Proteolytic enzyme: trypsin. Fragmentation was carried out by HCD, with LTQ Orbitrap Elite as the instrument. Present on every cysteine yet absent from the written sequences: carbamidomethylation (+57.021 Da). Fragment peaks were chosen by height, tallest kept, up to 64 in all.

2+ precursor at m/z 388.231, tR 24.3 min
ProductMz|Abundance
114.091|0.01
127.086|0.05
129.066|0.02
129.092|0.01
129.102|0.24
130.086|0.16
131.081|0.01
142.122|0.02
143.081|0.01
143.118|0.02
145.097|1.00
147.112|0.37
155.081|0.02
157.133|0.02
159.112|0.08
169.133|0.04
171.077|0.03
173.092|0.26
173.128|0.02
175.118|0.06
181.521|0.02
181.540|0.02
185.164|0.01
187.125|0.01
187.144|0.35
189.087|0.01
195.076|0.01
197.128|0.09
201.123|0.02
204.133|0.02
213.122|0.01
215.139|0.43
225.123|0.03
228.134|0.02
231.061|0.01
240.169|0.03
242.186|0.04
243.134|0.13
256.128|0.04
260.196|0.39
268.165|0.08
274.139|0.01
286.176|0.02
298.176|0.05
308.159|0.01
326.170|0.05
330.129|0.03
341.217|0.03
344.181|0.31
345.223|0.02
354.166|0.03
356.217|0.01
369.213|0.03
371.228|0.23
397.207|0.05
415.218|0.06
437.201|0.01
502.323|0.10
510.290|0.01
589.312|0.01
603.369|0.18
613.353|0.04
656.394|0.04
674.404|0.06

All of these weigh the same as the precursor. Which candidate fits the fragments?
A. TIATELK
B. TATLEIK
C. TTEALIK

Option B: TATLEIK. Matched ions (b and y): 5 for A, 7 for B and 3 for C.

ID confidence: probable, 95%
Identified fragments: 129.102 -> y1-H2O, 130.086 -> y1-NH3, 145.097 -> a2, 147.112 -> y1, 155.081 -> b2-H2O, 173.092 -> b2, 187.144 -> internal TL-CO, 197.128 -> internal TL-H2O, 215.139 -> internal TL, 225.123 -> internal LE-H2O, 242.186 -> y2-H2O, 243.134 -> internal LE, 256.128 -> b3-H2O, 260.196 -> y2, 268.165 -> internal ATL-H2O, 274.139 -> b3, 286.176 -> internal ATL, 326.170 -> internal TLE-H2O, 344.181 -> internal TLE, 356.217 -> internal LEI, 369.213 -> b4-H2O, 371.228 -> y3-H2O, 415.218 -> internal ATLE, 502.323 -> y4, 603.369 -> y5, 656.394 -> y6-H2O, 674.404 -> y6